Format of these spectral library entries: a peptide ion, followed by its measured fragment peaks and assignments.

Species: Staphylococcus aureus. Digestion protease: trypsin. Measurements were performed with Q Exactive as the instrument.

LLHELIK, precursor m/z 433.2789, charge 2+
-----
120.081 , 5;
129.102 , 17 y1-H2O+;
130.086 , 15 y1-NH3+;
136.075 , 32;
143.081 , 6;
147.113 , 21 y1+;
156.077 , 13;
161.092 , 15;
178.086 , 7;
187.108 , 18;
189.087 , 6;
199.180 , 28 a2+;
201.123 , 3;
208.953 , 4;
210.950 , 6;
223.107 , 55;
227.175 , 5 b2+;
234.123 , 3;
235.119 , 16;
244.165 , 4;
249.098 , 4;
251.102 , 7;
251.150 , 7;
253.129 , 30;
260.196 , 5 y2+;
267.108 , 14;
275.171 , 3;
283.143 , 3;
292.140 , 3;
310.176 , 7;
311.138 , 3;
312.180 , 3;
362.182 , 15 internal LHE-H2O;
364.234 , 11 b3+;
367.197 , 19;
368.161 , 9;
373.280 , 9 y3+;
380.192 , 26 internal LHE;
408.186 , 4;
416.192 , 6;
416.262 , 4;
465.282 , 7 a4+;
484.313 , 5 y4-H2O+;
493.277 , 40 b4+;
502.323 , 17 y4+;
503.229 , 4;
503.283 , 3;
509.797 , 3;
513.315 , 5;
514.266 , 24;
578.365 , 4 a5+;
588.342 , 3;
606.361 , 27 b5+;
613.366 , 8;
616.305 , 11;
621.368 , 3 y5-H2O+;
639.381 , 100 y5+;
650.353 , 5;
677.327 , 34;
719.443 , 3 b6+;
752.465 , 28 y6+;
764.361 , 24;
802.411 , 3;
863.508 , 7
-----
Certainty: 99%

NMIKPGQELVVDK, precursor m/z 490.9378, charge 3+
-----
120.081 , 7;
125.071 , 4;
129.102 , 50 y1-H2O+;
129.107 , 2;
130.086 , 5 y1-NH3+;
143.081 , 4;
147.113 , 14 y1+;
153.066 , 7;
159.058 , 5;
166.086 , 6;
170.092 , 28;
184.043 , 5;
185.165 , 2 internal LV-CO;
191.085 , 5;
199.180 , 3;
200.139 , 3;
212.038 , 4;
213.160 , 3 internal LV;
217.137 , 3;
218.096 , 20 a2+;
229.064 , 4 b2-NH3+;
242.186 , 6 internal IK;
244.129 , 5 y2-H2O+;
246.091 , 6 b2+;
262.140 , 21 y2+;
279.134 , 13;
283.139 , 8 internal PGQ;
325.121 , 5;
359.174 , 3 b3+;
361.208 , 25 y3+;
411.235 , 2 internal KPGQ;
412.183 , 10 internal PGQE;
419.240 , 4;
460.276 , 24 y4+;
497.269 , 3;
525.265 , 7 internal PGQEL;
540.276 , 4;
556.297 , 4;
573.360 , 15 y5+;
607.307 , 3;
618.349 , 3;
624.336 , 9 internal PGQELV;
631.339 , 4;
653.362 , 3;
678.883 , 3 y12++;
702.403 , 12 y6+;
723.406 , 5;
752.430 , 4;
753.375 , 5;
762.380 , 8;
815.367 , 3;
830.463 , 3 y7+;
838.432 , 5;
864.396 , 2;
887.481 , 8 y8+;
898.443 , 3 b8+;
966.522 , 9 y9-H2O+;
984.536 , 100 y9+;
1095.606 , 6 y10-NH3+;
1112.630 , 28 y10+;
1225.715 , 7 y11+;
1366.737 , 4;
1388.742 , 4;
1436.742 , 7
-----
Certainty: 99%